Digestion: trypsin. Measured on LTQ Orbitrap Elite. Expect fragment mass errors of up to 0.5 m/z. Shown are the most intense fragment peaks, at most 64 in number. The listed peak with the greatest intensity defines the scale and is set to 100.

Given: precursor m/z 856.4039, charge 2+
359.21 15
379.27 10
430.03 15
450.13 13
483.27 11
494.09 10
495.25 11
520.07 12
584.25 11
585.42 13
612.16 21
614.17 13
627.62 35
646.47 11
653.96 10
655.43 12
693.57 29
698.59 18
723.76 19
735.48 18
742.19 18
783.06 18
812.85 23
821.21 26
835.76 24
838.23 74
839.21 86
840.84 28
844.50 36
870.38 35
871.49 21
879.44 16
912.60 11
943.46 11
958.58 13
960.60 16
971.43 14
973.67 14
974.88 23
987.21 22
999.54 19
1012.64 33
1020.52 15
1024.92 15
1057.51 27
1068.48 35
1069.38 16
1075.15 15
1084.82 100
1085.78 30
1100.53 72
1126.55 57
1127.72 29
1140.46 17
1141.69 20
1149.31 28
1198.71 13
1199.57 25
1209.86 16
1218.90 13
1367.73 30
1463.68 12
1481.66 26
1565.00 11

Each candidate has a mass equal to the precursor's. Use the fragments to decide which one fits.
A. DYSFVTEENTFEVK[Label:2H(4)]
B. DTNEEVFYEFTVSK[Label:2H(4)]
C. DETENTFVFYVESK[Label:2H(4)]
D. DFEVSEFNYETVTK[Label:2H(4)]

A, namely DYSFVTEENTFEVK[Label:2H(4)].

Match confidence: almost certain
Fragment ions:
mz,ion
379.27,y3
495.25,b4-H2O
584.25,a5
612.16,b5
627.62,y5
870.38,y7
871.49,y7 M+1
971.43,b8
999.54,y8
1068.48,b9-NH3
1069.38,b9-NH3 M+1
1100.53,y9
1199.57,y10